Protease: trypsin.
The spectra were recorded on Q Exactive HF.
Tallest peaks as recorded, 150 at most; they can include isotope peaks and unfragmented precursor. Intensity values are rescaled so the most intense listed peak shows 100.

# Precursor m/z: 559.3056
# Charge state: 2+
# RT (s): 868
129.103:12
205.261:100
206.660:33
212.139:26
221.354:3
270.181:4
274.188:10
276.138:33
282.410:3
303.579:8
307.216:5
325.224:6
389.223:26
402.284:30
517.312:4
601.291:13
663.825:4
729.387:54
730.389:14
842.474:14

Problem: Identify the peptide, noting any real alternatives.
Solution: M(ox)KIPDDVRK, probability 99%

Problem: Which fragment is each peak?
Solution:
ion	m/z
y1-H2O	129.103
b2-CH4SO	212.139
b2	276.138
b3-CH4SO	325.224
b3	389.223
y3	402.284
y4	517.312
b5	601.291
y6	729.387
y6 isotope	730.389
y7	842.474

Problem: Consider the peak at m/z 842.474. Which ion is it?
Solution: Ion: y7. m/z: 842.474. Corresponds to the last 7 residues (IPDDVRK), charge 1+.

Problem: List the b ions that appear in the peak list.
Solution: b2, b3 and b5.

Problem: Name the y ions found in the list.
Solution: y3, y4, y6 and y7.